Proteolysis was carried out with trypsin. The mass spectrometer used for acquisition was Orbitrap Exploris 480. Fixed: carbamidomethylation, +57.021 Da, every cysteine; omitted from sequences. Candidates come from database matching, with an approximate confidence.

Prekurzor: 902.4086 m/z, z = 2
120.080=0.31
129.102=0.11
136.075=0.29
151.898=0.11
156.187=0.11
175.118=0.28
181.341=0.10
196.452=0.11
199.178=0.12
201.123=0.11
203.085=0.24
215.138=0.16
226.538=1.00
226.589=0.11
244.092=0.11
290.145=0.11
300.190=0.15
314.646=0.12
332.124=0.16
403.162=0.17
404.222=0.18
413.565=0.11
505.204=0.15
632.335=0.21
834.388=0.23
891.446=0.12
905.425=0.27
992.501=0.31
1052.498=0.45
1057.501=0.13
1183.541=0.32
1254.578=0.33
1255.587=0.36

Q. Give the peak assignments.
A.
m/z 175.118: y1
m/z 404.222: y4
m/z 632.335: y6
m/z 834.388: y8
m/z 905.425: y9
m/z 1052.498: y10
m/z 1183.541: y11
m/z 1254.578: y12
m/z 203.085: b2
m/z 332.124: b3
m/z 403.162: b4
m/z 120.080: immonium F
m/z 1255.587: y12 iso1

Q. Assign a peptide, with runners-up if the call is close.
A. AMEAFAMFASDLDAASR
Estimated confidence: 99%
Not ruled out: none

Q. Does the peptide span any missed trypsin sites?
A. None.